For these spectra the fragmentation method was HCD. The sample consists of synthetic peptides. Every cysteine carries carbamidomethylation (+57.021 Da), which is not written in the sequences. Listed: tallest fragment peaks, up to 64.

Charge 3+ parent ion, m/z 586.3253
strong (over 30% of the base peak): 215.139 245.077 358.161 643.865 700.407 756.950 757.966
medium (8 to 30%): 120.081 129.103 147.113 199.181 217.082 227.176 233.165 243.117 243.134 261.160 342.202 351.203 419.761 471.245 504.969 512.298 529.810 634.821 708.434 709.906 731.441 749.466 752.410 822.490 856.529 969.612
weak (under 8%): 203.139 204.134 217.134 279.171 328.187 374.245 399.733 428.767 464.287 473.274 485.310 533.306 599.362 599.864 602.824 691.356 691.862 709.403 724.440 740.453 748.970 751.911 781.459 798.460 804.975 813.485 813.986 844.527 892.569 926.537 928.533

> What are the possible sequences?
DELLLDLFHKLTSGR
Certainty: secure
Also possible: n/a

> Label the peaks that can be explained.
- 120.081: Imm-F
- 199.181: internal LL-CO
- 215.139: internal LT
- 217.082: a2
- 227.176: internal LL
- 233.165: internal LF-CO
- 243.134: internal EL
- 245.077: b2
- 261.160: internal LF
- 342.202: internal LLD
- 358.161: b3
- 399.733: y7²⁺
- 471.245: b4
- 504.969: y13³⁺
- 529.810: y9²⁺
- 533.306: y5
- 643.865: y11²⁺
- 700.407: y12²⁺
- 756.950: y13²⁺
- 798.460: y7